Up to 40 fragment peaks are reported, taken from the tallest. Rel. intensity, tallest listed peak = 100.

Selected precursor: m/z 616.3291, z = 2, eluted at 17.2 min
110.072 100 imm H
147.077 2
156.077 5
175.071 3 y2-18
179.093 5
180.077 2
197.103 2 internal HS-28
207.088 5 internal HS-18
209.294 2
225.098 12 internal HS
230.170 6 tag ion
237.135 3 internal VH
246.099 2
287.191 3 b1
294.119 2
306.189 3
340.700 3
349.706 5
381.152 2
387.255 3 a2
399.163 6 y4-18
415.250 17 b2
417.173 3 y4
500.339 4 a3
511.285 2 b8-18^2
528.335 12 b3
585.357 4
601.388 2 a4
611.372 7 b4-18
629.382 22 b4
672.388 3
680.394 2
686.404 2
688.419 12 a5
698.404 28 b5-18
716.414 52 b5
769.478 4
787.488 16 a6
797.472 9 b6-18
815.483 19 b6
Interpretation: [TMT6plex]-GQLTSVHSSS - firm
Modified residues: a TMT 6/10/11-plex tag on the N-terminus
Elemental formula: C48[13C]4H87N14[15N]O19
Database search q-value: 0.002
Organism: Homo sapiens
Neutral mass: 1230.644 Da

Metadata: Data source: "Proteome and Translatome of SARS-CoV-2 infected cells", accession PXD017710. Material from Homo sapiens was analysed. Peptides were produced with trypsin as the protease. Precursors were fragmented using HCD; instrument: Q Exactive HF.